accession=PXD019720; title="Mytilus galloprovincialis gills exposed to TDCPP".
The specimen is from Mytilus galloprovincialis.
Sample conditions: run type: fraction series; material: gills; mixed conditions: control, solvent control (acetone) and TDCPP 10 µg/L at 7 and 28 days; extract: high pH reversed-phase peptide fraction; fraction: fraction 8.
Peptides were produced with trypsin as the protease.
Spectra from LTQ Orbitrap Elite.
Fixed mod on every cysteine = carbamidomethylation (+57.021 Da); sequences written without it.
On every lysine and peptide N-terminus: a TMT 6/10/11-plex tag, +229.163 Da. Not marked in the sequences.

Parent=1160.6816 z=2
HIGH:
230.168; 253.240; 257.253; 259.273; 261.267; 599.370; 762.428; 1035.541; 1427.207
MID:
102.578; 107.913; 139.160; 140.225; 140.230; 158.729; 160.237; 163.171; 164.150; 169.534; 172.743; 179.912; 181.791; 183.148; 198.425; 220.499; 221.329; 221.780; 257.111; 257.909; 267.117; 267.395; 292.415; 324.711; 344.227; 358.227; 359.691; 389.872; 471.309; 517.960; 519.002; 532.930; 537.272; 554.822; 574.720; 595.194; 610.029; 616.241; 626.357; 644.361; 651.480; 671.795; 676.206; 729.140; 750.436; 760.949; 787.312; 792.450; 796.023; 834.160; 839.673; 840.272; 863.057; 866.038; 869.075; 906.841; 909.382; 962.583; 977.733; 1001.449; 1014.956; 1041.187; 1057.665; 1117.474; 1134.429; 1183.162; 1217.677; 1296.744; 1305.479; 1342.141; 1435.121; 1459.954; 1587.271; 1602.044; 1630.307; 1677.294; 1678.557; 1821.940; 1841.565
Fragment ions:
mz,ion
750.436,y4+
962.583,y6+
358.227,b2+
471.309,b3+
599.370,b4+
762.428,b5+
1035.541,b7+
1057.665,y7-H2O+
230.168,tag ion
Candidates, best first:
#1 GALQYLCPILLVCLTK, fairly confident, 90%
Modifications: only the fixed ones; Chemical formula: C101[13C]8H184N22[15N]2O26S2; Theoretical neutral mass: 2319.3464 Da; Intensity explained: 17%; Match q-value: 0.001; From protein: Importin N-terminal domain-containing protein (MGAL_10B008018, A0A8B6EVV6); Location: 320-335; Protein's organism: Mytilus galloprovincialis; Precursor neutral mass: 2319.349 Da